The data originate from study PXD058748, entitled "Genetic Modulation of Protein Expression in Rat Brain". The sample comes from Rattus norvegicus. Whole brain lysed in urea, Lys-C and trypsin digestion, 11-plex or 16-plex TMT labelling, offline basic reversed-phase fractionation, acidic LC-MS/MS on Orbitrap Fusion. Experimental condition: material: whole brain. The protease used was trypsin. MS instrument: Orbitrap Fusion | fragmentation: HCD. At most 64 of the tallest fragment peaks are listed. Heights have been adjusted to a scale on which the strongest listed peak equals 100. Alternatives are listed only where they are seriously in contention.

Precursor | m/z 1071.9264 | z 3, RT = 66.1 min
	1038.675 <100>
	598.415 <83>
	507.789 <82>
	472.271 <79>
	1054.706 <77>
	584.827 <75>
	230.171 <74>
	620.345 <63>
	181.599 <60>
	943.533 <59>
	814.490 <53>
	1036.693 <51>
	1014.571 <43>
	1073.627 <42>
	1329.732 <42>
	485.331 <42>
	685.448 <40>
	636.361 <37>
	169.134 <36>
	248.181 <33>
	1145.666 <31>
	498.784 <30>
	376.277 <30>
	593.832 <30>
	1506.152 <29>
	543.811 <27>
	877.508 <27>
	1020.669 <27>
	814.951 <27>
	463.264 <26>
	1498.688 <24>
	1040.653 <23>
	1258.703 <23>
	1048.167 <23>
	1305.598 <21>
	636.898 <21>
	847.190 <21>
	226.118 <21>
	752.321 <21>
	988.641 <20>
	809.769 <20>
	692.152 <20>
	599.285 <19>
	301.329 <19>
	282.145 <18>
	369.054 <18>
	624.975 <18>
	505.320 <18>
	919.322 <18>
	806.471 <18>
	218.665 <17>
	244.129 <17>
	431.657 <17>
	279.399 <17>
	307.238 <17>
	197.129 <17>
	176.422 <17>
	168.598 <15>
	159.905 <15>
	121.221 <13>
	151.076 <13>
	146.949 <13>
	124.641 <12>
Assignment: [+229.1629]-GVVISEEAATAAIQGAVAMAAPVAGLMEK[+229.1629], probability 90%
Modifications: a TMT 6/10/11-plex tag on the N-terminus and a TMT 6/10/11-plex tag on K29
Precursor mass error: +0.6 ppm
Matched intensity: 29%
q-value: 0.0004
Explained peaks:
y1 376.277
y2 505.320
y3 636.361
y5 806.471
y6 877.508
y8 1073.627
b3 485.331
b4 598.415
b5 685.448
b6 814.490
b7 943.533
b8 1014.571
int AAT-H2O 226.118
int AAT 244.129
whole tag 230.171